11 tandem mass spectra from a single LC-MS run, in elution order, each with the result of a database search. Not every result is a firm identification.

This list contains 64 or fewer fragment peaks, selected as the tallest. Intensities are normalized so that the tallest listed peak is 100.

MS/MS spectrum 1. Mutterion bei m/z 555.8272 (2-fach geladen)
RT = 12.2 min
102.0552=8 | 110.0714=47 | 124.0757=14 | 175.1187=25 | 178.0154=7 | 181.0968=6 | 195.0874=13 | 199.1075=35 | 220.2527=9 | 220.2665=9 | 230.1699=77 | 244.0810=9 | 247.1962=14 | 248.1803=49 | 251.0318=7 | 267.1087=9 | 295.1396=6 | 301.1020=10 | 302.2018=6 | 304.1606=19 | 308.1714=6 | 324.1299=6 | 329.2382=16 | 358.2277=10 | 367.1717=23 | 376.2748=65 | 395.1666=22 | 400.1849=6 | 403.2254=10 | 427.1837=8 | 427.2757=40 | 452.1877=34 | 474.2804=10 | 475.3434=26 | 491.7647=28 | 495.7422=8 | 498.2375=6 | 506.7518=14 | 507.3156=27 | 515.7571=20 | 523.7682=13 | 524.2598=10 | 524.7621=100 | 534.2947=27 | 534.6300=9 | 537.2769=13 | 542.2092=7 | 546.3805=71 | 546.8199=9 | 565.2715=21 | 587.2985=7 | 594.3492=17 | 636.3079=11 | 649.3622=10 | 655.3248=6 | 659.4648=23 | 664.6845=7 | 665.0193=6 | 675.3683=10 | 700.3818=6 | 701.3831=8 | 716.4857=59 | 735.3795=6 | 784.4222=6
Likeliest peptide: AGEHGIAVK(+229.16)
Probability correct: 99%
Also possible: none
Mods: a TMT 6/10/11-plex tag on K9; Elemental formula: C46[13C]4H84N13[15N]O14; Error: +0.2 ppm; Cleavages seen: 6 of 8
Fragment matches: 230.1699: whole tag; 546.3805: y3+; 376.2748: y1+; 716.4857: y5+; 110.0714: imm. H; 427.2757: y6++; 452.1877: b5+; 475.3434: y2+; 659.4648: y4+; 367.1717: a4+; 395.1666: b4+; 565.2715: b6+; 537.2769: a6+; 636.3079: b7+; 546.8199: precursor-H2O++; 102.0552: imm. E; 735.3795: b8+; 324.1299: int(GEH); 308.1714: int(HGI)

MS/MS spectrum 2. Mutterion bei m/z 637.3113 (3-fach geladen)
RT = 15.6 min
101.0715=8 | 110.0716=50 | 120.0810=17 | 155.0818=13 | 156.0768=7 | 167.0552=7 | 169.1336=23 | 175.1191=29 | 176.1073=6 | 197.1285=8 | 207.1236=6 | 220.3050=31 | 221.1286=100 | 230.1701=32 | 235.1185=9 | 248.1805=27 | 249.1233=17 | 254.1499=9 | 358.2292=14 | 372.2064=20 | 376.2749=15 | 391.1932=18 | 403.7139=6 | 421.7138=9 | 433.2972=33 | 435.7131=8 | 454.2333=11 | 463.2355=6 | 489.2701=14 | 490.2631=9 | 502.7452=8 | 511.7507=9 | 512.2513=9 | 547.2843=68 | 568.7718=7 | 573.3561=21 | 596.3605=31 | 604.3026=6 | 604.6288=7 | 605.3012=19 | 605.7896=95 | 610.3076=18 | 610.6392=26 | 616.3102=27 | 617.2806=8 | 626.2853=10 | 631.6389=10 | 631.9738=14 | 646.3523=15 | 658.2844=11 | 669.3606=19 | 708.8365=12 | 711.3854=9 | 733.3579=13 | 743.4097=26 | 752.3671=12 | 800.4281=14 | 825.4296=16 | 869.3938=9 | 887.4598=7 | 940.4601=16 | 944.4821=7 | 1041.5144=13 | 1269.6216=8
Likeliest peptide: TFGTPHGGGGPGSGPVGVSER
Probability correct: 99%
Also possible: none
Mods: none; Elemental formula: C81H124N26O28; Error: +2.2 ppm; Cleavages seen: 13 of 20
Fragment matches: 221.1286: a2+; 547.2843: y5+; 110.0716: imm. H; 175.1191: y1+; 743.4097: y7+; 372.2064: y7++; 391.1932: y3+; 249.1233: b2+; 120.0810: imm. F; 646.3523: y6+; 631.9738: precursor-NH3+++ 13C; 800.4281: y8+; 752.3671: y17++; 631.6389: precursor-NH3+++; 869.3938: b10+; 254.1499: int(GPV); 490.2631: y4+; 1269.6216: y15+; 887.4598: y9+; 944.4821: y10+

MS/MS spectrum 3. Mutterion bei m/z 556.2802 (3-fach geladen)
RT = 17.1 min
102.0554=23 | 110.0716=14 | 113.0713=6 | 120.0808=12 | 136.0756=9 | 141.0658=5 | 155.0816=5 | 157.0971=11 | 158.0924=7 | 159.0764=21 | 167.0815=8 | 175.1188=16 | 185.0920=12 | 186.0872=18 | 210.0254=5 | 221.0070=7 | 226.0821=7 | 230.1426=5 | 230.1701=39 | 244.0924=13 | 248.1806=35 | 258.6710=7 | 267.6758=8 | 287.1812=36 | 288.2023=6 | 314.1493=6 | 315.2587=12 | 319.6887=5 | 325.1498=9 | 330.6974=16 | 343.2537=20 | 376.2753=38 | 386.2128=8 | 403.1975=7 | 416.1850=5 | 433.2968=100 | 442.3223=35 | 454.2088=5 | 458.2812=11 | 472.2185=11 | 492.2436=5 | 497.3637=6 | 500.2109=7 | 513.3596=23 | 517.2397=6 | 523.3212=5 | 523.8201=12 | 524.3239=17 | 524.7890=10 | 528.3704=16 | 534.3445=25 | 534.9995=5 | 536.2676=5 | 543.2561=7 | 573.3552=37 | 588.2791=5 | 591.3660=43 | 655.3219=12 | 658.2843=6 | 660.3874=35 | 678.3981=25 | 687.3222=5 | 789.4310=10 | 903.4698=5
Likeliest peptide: TGPSFANANESGTGK(+229.16)
Probability correct: 90%
Also possible: none
Mods: a TMT 6/10/11-plex tag on K15; Elemental formula: C67[13C]4H112N19[15N]O26; Error: +1.6 ppm; Cleavages seen: 6 of 14
Fragment matches: 433.2968: y2+; 591.3660: y4+; 230.1701: whole tag; 376.2753: y1+; 573.3552: y4-H2O+; 287.1812: y4-H2O++; 660.3874: y5-H2O+; 678.3981: y5+; 534.3445: y3+; 102.0554: imm. E; 159.0764: b2+; 186.0872: int(AN); 330.6974: y5-H2O++; 244.0924: int(NE); 185.0920: int(PS); 120.0808: imm. F; 157.0971: int(PS-CO); 472.2185: b5-H2O+; 789.4310: y6-H2O+; 325.1498: b4-H2O+; 267.6758: y3++; 167.0815: int(PS-H2O); 258.6710: y3-H2O++; 158.0924: int(AN-CO); 543.2561: b6-H2O+; 403.1975: int(PSFA); 226.0821: int(NE-H2O); 658.2843: b7-NH3+; 517.2397: int(PSFAN); 141.0658: b2-H2O+; 903.4698: y7-H2O+; 588.2791: int(PSFANA); 155.0816: int(GP)

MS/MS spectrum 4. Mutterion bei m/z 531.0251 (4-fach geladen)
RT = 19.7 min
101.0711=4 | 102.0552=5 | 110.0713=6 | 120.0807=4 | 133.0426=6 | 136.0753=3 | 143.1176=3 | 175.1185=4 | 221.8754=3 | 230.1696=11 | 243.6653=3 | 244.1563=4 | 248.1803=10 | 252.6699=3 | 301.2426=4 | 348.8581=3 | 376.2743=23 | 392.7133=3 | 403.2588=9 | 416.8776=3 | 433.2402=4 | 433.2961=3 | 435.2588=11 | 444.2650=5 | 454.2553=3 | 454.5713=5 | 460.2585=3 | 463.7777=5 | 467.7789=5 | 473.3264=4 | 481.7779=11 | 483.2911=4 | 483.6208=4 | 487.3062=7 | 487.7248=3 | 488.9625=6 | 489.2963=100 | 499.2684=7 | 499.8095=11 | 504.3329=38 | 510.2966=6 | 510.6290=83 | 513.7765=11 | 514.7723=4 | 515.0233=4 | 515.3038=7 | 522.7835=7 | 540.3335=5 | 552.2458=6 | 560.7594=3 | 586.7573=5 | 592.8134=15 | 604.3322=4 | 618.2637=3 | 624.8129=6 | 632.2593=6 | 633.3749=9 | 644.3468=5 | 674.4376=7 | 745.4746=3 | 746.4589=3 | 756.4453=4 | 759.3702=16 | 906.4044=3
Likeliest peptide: HGHIADTQGGEC(+57.02)LAGLQK(+229.16)
Probability correct: 85%
Also possible: none
Mods: carbamidomethylation on C12 and a TMT 6/10/11-plex tag on K18; Elemental formula: C86[13C]4H146N27[15N]O29S; Error: +3.6 ppm; Cleavages seen: 7 of 17
Fragment matches: 504.3329: y2+; 376.2743: y1+; 230.1696: whole tag; 487.3062: y2-NH3+; 674.4376: y4+; 552.2458: b11++; 133.0426: imm. C(cam); 110.0713: imm. H; 632.2593: b12++; 102.0552: imm. E; 101.0711: imm. Q; 244.1563: y2-NH3++; 745.4746: y5+; 487.7248: b10++; 252.6699: y2++

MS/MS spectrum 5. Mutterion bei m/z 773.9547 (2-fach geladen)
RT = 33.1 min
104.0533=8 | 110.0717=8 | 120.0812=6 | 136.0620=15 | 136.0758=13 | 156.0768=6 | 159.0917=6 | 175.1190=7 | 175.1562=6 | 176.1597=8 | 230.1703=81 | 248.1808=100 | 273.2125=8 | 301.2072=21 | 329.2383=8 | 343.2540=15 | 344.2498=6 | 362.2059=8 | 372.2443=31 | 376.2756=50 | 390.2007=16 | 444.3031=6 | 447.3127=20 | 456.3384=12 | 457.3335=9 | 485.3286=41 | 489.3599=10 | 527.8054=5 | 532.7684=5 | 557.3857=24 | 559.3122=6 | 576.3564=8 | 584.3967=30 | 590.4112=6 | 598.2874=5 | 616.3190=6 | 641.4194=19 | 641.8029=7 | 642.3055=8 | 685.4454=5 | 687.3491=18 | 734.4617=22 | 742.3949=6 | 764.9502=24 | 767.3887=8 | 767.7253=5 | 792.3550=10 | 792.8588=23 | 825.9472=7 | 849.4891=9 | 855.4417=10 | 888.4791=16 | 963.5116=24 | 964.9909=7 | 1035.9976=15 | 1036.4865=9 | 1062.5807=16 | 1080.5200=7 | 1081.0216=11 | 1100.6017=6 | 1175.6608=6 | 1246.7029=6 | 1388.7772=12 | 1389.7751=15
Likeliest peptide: (+229.16)-AAIVGW(+15.99)QEAK(+229.16)
Probability correct: 75%
Also possible: none
Fragment matches: 230.1703: whole tag; 376.2756: y1+; 485.3286: b3+; 372.2443: b2+; 584.3967: b4+; 963.5116: y6+; 764.9502: precursor-H2O++; 301.2072: b1+; 447.3127: y2+; 641.4194: b5+; 888.4791: y5-H2O+; 1062.5807: y7+; 457.3335: a3+; 273.2125: a1+; 576.3564: y3+; 159.0917: imm. W; 1175.6608: y8+; 1246.7029: y9+; 1100.6017: b8+; 344.2498: a2+

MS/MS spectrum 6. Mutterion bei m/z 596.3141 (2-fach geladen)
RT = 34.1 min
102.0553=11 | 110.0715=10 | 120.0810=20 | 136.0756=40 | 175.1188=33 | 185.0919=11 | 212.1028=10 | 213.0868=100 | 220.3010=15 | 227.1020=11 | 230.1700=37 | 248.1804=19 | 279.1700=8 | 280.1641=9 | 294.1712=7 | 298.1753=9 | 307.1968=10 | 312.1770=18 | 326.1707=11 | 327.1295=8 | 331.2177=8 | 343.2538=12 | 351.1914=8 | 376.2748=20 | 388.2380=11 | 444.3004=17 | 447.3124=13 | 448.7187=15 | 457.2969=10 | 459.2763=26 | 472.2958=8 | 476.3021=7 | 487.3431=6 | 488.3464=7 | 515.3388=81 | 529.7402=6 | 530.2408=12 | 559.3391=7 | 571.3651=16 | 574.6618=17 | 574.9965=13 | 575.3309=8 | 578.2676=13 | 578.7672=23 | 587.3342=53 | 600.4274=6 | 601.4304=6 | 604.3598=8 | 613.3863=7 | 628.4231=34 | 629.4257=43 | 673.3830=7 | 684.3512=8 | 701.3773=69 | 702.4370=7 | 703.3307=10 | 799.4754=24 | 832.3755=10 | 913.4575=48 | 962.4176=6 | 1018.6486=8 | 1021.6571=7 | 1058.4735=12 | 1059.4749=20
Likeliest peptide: (+229.16)-GTAQNPDIF
Probability correct: 98%
Also possible: none
Mods: a TMT 6/10/11-plex tag on the N-terminus; Elemental formula: C50[13C]4H83N12[15N]O17; Error: +0.2 ppm; Cleavages seen: 5 of 8; Specificity: one end was not made by the enzyme
Fragment matches: 701.3773: b5+; 587.3342: b4+; 913.4575: b7+; 230.1700: whole tag; 459.2763: b3+; 120.0810: imm. F; 388.2380: b2+; 326.1707: int(PDI); 279.1700: y2+; 327.1295: int(NPD); 684.3512: b5-NH3+; 673.3830: a5+; 559.3391: a4+

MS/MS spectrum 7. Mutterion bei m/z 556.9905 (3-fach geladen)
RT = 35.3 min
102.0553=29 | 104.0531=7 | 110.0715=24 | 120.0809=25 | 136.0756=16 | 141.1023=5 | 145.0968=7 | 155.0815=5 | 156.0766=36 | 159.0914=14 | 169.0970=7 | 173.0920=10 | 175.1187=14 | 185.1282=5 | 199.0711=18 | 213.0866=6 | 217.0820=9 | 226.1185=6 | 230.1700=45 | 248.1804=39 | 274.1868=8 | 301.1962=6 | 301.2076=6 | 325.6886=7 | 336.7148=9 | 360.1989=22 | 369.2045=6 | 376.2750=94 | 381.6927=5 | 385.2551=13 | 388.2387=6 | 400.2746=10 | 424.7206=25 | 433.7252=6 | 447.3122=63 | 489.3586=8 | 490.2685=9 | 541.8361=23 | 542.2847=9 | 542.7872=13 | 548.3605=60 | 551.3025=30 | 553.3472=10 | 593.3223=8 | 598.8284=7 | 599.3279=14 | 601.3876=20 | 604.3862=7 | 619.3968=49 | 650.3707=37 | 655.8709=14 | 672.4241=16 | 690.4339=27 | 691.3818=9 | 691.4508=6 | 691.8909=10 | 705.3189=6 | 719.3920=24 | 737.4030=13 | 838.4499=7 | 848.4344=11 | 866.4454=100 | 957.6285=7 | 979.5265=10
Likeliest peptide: (+229.16)-SAYVSEIAATAK(+229.16)
Probability correct: 99%
Also possible: none
Mods: a TMT 6/10/11-plex tag on the N-terminus and a TMT 6/10/11-plex tag on K12; Elemental formula: C69[13C]8H127N15[15N]2O23; Error: -0.2 ppm; Cleavages seen: 10 of 11; Specificity: one end was not made by the enzyme
Fragment matches: 866.4454: b6+; 376.2750: y1+; 447.3122: y2+; 548.3605: y3+; 619.3968: y4+; 230.1700: whole tag; 650.3707: b4+; 551.3025: b3+; 102.0553: imm. E; 690.4339: y5+; 719.3920: b5-H2O+; 601.3876: y4-H2O+; 199.0711: int(SE-H2O); 136.0756: imm. Y; 672.4241: y5-H2O+; 737.4030: b5+; 848.4344: b6-H2O+; 979.5265: b7+; 173.0920: int(AT); 217.0820: int(SE); 336.7148: y5-H2O++; 145.0968: int(AT-CO); 838.4499: a6+; 301.1962: y4-H2O++; 388.2387: b2+; 155.0815: int(AT-H2O); 185.1282: int(IA)

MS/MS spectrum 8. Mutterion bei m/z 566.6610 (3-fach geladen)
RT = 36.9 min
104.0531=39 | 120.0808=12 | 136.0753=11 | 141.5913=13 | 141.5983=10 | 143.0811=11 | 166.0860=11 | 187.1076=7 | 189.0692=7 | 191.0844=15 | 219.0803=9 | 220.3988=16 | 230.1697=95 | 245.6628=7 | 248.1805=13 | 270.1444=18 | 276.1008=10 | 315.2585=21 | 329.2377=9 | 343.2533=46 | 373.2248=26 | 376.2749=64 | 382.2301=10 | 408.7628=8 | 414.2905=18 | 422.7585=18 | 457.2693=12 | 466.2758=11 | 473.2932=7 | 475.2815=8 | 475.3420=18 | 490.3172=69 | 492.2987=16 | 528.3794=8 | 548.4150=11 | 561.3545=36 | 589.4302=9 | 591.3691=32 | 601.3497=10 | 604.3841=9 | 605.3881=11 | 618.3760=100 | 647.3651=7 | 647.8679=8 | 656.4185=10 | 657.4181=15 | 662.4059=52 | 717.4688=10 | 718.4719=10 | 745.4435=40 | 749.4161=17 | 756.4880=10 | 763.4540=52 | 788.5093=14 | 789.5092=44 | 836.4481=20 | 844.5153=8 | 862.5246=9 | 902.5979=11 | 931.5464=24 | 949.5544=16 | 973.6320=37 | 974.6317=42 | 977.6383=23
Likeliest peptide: (+229.16)-VYVATVSMGANK(+229.16)
Probability correct: 99%
Also possible: none
Mods: a TMT 6/10/11-plex tag on the N-terminus and a TMT 6/10/11-plex tag on K12; Elemental formula: C70[13C]8H130N16[15N]2O21S; Error: +1.4 ppm; Cleavages seen: 11 of 11; Specificity: one end was not made by the enzyme
Fragment matches: 618.3760: y4+; 230.1697: whole tag; 490.3172: y2+; 376.2749: y1+; 763.4540: b5+; 662.4059: b4+; 745.4435: b5-H2O+; 104.0531: imm. M; 561.3545: y3+; 591.3691: b3+; 931.5464: b7-H2O+; 836.4481: y6+; 749.4161: y5+; 492.2987: b2+; 949.5544: b7+; 191.0844: int(SM-CO); 136.0753: imm. Y; 601.3497: y4-NH3+; 276.1008: int(SMG); 329.2377: b1+; 219.0803: int(SM); 862.5246: b6+; 844.5153: b6-H2O+; 189.0692: int(MG); 245.6628: y2++; 473.2932: y2-NH3+; 187.1076: int(VS)

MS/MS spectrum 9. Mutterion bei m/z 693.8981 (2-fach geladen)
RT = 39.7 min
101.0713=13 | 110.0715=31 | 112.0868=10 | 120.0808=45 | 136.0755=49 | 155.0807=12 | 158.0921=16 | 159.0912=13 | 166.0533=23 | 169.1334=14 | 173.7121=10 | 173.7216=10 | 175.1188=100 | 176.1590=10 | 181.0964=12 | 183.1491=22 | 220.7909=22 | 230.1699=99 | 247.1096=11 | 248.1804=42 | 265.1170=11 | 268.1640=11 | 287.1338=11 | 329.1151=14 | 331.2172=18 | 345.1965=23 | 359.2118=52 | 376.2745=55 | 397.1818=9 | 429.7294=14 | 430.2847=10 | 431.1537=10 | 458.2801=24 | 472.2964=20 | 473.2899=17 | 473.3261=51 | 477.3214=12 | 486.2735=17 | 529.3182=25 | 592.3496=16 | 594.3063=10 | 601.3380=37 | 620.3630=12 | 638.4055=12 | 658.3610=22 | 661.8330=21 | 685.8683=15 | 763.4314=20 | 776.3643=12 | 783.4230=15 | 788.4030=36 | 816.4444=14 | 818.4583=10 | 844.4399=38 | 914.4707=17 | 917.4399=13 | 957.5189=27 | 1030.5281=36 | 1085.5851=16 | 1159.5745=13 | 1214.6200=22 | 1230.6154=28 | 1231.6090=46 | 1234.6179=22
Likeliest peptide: (+229.16)-SGVFYMPK(+229.16)
Probability correct: 70%
Also possible: none
Fragment matches: 230.1699: whole tag; 376.2745: y1+; 473.3261: y2+; 136.0755: imm. Y; 120.0808: imm. F; 473.2899: b3+; 914.4707: b6+; 783.4230: b5+; 620.3630: b4+

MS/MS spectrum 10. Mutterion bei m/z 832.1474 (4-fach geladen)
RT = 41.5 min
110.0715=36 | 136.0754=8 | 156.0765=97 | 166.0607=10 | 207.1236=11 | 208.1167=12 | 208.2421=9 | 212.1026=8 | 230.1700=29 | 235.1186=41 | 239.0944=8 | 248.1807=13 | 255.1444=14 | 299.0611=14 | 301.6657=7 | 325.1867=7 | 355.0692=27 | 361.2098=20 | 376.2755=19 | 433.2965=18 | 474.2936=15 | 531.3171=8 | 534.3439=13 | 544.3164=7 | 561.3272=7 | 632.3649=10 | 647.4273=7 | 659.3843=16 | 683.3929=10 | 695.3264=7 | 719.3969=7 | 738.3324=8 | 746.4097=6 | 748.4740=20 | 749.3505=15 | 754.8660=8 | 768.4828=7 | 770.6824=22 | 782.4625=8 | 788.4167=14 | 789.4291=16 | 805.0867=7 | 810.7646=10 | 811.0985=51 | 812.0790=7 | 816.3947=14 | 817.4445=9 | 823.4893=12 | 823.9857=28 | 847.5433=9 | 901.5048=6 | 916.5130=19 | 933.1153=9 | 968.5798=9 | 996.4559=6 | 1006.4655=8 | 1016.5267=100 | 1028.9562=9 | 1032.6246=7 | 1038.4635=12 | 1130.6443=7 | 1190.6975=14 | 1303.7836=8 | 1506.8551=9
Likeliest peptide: (+229.16)-GMLQELDPHSAYMDK(+229.16)EEFSEM(+15.99)QVH
Probability correct: 85%
Also possible: none
Mods: a TMT 6/10/11-plex tag on the N-terminus, a TMT 6/10/11-plex tag on K15 and oxidation on M21; Elemental formula: C138[13C]8H223N33[15N]2O47S3; Error: +2.9 ppm; Cleavages seen: 9 of 23; Specificity: one end was not made by the enzyme
Fragment matches: 1016.5267: b7+; 156.0765: y1+; 110.0715: imm. H; 230.1700: whole tag; 770.6824: y17+++; 788.4167: b5+; 255.1444: y2+; 1038.4635: y15++; 136.0754: imm. Y; 1006.4655: y15-CH4SO++; 531.3171: b3+; 754.8660: y10++; 738.3324: y16+++; 901.5048: b6+

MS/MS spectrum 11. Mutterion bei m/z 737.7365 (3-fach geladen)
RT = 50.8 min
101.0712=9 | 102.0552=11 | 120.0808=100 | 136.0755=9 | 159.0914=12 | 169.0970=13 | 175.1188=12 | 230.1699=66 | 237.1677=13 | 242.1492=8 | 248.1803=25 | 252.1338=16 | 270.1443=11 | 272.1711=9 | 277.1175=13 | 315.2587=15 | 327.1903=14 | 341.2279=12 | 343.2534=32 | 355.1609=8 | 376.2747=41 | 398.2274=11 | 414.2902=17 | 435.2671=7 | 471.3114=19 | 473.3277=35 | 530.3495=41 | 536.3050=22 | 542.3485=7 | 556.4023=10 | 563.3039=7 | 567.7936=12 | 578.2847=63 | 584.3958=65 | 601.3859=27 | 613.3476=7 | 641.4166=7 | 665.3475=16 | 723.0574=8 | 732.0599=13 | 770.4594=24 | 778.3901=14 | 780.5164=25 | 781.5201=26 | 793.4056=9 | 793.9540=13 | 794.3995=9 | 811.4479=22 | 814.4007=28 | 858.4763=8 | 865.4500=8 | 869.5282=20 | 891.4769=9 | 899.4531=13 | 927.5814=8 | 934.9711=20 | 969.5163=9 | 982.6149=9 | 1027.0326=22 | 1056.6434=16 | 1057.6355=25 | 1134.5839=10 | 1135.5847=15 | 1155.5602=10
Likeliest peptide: no peptide assigned

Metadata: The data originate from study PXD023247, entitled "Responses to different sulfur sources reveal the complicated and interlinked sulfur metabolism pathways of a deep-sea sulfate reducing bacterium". Species sampled: Oceanidesulfovibrio marinus. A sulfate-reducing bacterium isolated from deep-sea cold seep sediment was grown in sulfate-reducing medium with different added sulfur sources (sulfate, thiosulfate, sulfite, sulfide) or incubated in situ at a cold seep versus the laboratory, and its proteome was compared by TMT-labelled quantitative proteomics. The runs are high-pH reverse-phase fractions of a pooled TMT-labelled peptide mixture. Sample details: run type: fraction series; strain: CS1; material: cells. The digestion used trypsin. The spectra come from Q Exactive Plus, and fragmentation was by HCD.